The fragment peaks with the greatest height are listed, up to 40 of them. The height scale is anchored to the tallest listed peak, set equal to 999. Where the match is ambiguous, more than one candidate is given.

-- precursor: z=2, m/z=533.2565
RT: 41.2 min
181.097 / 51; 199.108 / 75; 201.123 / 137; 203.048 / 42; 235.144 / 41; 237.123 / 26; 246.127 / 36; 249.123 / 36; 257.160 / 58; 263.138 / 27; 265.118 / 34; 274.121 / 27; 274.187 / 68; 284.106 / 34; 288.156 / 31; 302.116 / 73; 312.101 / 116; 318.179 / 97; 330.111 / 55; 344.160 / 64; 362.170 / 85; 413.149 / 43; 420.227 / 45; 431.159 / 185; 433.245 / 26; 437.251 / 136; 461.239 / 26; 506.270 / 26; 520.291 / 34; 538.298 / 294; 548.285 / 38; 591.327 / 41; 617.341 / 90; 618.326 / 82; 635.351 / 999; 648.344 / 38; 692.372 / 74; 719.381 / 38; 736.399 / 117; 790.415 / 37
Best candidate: C[Pyro-carbamidomethyl]SVTPTYVR (fair, 70%)
Annotated peaks: [(181.10, "int TP-H2O"), (199.11, "int TP"), (201.12, "int VT"), (203.05, "a2"), (235.14, "int YV-CO"), (237.12, "int TY-CO"), (257.16, "y2-NH3"), (263.14, "int YV"), (265.12, "int TY"), (274.19, "y2"), (288.16, "int SVT"), (302.12, "a3"), (312.10, "b3-H2O"), (318.18, "y5^2"), (330.11, "b3"), (344.16, "int PTY-H2O"), (362.17, "int PTY"), (413.15, "b4-H2O"), (420.23, "y3-NH3"), (431.16, "b4"), (437.25, "y3"), (461.24, "int PTYV"), (520.29, "y4-H2O"), (538.30, "y4"), (617.34, "y5-H2O"), (618.33, "y5-NH3"), (635.35, "y5"), (736.40, "y6")]

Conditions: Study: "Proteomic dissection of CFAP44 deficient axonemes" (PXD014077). The sample originates from Leishmania mexicana MHOM/GT/2001/U1103. Proteolytic enzyme: trypsin. Note that the data were acquired on Q Exactive with HCD fragmentation.